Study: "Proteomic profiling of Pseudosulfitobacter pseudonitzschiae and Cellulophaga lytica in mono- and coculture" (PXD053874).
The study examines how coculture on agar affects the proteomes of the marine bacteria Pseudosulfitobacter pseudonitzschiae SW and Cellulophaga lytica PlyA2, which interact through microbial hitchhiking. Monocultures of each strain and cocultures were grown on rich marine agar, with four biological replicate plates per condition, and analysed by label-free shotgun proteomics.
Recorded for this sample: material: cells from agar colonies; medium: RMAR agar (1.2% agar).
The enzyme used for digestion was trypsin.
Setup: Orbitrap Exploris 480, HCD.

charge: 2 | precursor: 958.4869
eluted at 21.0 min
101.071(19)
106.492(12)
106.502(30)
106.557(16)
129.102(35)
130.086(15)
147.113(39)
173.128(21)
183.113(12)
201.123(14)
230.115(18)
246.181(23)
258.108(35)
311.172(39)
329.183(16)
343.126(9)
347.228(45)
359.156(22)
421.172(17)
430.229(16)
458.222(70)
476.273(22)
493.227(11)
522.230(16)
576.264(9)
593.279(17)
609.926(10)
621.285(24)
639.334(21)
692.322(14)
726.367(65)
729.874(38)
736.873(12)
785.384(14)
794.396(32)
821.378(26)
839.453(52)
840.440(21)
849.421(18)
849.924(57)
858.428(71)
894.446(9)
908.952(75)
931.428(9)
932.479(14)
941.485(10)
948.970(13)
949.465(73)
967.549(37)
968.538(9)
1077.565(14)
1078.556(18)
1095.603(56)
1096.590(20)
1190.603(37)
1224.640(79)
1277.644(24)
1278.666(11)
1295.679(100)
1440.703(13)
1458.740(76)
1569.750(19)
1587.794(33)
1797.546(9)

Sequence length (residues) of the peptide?
Peptide length = 16 residues.

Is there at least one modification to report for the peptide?
No modifications to list.

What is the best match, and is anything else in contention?
1) VTQEYAEQKLSYETVK (prob. 99%)

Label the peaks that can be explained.
101.071 [Imm-Q], 129.102 [y1-H2O], 130.086 [y1-NH3], 147.113 [y1], 173.128 [a2], 183.113 [b2-H2O], 201.123 [b2], 230.115 [int TQ], 246.181 [y2], 258.108 [int QE], 311.172 [b3-H2O], 329.183 [b3], 347.228 [y3], 359.156 [int TQE], 421.172 [int QEY], 430.229 [a4], 458.222 [b4], 476.273 [y4], 493.227 [int LSYE], 621.285 [b5], 639.334 [y5], 692.322 [b6], 726.367 [y6], 729.874 [y12++], 785.384 [b13++], 794.396 [y13++], 821.378 [b7], 839.453 [y7], 849.421 [y14-H2O++], 849.924 [y14-NH3++], 858.428 [y14++], 908.952 [y15++], 931.428 [b8-H2O], 949.465 [precursor-H2O++], 967.549 [y8], 1095.603 [y9], 1190.603 [b10], 1224.640 [y10], 1277.644 [b11], 1278.666 [y11-NH3], 1295.679 [y11], 1440.703 [b12], 1458.740 [y12], 1569.750 [b13], 1587.794 [y13]

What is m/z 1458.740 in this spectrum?
Assignment for m/z 1458.740: y12, i.e. the last 12 residues (YAEQKLSYETVK), charge 1+.

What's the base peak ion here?
The signal at m/z 1295.679 is annotated y11: the last 11 residues (AEQKLSYETVK), charge 1+.